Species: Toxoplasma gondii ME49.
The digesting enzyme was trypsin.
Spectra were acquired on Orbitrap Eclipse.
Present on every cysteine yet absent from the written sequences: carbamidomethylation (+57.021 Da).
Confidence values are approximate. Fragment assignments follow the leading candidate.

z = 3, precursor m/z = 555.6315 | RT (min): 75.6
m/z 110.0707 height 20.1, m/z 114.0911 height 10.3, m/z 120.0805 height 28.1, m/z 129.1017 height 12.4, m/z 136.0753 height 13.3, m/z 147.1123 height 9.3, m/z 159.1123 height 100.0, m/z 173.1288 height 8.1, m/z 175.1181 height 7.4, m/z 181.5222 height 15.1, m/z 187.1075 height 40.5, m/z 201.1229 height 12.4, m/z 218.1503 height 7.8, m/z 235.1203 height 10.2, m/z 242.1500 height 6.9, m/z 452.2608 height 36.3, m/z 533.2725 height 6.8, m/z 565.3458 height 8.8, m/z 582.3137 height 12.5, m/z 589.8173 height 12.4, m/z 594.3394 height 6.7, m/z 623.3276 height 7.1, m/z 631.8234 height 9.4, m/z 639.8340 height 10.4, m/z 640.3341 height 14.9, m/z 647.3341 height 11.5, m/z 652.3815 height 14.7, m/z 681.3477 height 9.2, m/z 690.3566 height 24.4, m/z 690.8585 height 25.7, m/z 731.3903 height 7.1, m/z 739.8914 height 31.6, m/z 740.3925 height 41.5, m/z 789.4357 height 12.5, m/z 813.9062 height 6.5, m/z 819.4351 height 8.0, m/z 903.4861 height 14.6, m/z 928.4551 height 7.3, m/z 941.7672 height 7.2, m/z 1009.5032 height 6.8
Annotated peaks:
147.1123,y1+
218.1503,y2+
452.2608,y4+
565.3458,y5+
652.3815,y6+
789.4357,y7+
903.4861,y8+
582.3137,y10++
639.8340,y11++
690.3566,y12++
739.8914,y13++
187.1075,b2+
129.1017,y1-H2O+
201.1229,y2-NH3+
681.3477,y12-H2O++
647.3341,b12-NH3++
159.1123,a2+
235.1203,internal-PH
110.0707,imm H
120.0805,imm F
640.3341,y11++ isotope
690.8585,y12++ isotope
740.3925,y13++ isotope
Proposed peptides:
- SVVTDFLNHSLPHAK (firm, 99%)
Theoretical neutral mass: 1663.8682 Da
Precursor error: +2.7 ppm
Intensity explained: 78%
Cleavages seen: 11 of 14
Source protein: Corepressor complex CRC230 (CRC230, S8EVD3)
Measured neutral mass: 1663.873 Da
Order not shown by the fragments: S1-V2, F6-L7, P12-H13